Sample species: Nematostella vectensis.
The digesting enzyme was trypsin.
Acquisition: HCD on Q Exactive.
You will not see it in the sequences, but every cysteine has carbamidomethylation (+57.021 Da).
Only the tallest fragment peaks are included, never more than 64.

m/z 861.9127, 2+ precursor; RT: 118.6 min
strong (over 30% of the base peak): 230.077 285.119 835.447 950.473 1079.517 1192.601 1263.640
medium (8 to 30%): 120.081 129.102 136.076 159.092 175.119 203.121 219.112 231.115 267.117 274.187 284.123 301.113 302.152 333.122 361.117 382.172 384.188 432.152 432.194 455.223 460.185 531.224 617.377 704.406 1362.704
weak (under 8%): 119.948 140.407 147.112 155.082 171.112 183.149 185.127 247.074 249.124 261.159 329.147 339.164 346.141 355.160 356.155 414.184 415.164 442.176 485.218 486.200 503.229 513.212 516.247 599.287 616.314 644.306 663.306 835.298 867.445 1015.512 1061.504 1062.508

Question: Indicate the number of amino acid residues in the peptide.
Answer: 16 residues.

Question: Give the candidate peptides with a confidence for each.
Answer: GGDMVAIEDMSPFVVR
Match confidence: 0.99

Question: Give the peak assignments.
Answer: 1263.640 [y11], 1079.517 [y9], 1192.601 [y10], 230.077 [b3], 835.447 [y7], 950.473 [y8], 704.406 [y6], 617.377 [y5], 531.224 [b6], 361.117 [b4], 120.081 [imm(F)], 175.119 [y1], 460.185 [b5], 1362.704 [y12], 274.187 [y2], 231.115 [internal MV], 333.122 [a4], 203.121 [internal MV-CO], 302.152 [internal MVA], 644.306 [b7], 503.229 [a6], 171.112 [internal VA], 1062.508 [y9-H2O isotope], 1061.504 [y9-H2O], 513.212 [b6-H2O], 616.314 [a7], 442.176 [b5-H2O], 346.141 [internal DMV], 247.074 [internal DM], 185.127 [internal AI]